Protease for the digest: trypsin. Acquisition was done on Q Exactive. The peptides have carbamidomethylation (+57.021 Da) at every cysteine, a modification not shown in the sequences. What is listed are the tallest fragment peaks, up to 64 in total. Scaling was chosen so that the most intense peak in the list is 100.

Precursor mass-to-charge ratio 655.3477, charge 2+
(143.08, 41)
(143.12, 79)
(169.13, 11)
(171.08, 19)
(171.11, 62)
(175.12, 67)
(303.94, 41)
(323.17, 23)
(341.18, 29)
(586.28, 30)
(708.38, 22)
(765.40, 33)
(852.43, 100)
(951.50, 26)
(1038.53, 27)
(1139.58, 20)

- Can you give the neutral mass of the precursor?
  The calculation (m/z − 1.00728) × 2 returns 1308.681 Da.

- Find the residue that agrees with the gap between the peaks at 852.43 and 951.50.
  The gap equals 99.07 and corresponds to valine (V), which has a residue mass of 99.07.

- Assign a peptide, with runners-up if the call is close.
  {"AVTSVSGPGEHLR": "firm, 99%"}

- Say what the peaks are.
  143.12 = a2, 171.11 = b2, 175.12 = y1, 341.18 = b4-H2O, 708.38 = y6, 765.40 = y7, 852.43 = y8, 951.50 = y9, 1038.53 = y10, 1139.58 = y11

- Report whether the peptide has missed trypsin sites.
  No.